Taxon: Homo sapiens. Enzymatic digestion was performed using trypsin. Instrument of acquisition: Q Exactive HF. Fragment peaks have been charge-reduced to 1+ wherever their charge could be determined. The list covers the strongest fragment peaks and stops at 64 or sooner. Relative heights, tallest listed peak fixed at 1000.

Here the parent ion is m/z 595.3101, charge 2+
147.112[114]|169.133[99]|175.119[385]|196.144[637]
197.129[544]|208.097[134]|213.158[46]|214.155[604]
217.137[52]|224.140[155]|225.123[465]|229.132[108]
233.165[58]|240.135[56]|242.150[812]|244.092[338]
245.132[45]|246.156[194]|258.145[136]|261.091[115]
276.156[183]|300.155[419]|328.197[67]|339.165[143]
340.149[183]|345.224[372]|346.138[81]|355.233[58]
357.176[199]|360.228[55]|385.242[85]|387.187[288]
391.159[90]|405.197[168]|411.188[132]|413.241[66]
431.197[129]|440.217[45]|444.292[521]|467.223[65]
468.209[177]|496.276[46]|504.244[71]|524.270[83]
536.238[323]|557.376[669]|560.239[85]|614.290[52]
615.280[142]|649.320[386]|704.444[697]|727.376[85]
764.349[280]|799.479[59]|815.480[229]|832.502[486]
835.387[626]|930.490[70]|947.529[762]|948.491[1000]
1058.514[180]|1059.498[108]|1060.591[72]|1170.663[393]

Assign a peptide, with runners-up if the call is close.
IQIADLMEEK
Assignment confidence: high, 99%

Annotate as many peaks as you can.
147.112  y1+
214.155  a2+
224.140  b2-H2O+
225.123  b2-NH3+
242.150  b2+
258.145  y2-H2O+
276.156  y2+
300.155  internal-IAD
355.233  b3+
387.187  y3-H2O+
405.197  y3+
413.241  internal-IADL
431.197  internal-ADLM
524.270  b5-NH3+
536.238  y4+
649.320  y5+
764.349  y6+
835.387  y7+
1058.514  y9-H2O+
1059.498  y9-NH3+

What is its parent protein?
Pyrin and HIN domain-containing protein 1 (PYHIN1, Q6K0P9), residues 46 to 55; it is shared, with other genes numbering 1.

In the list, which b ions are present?
b2 and b3.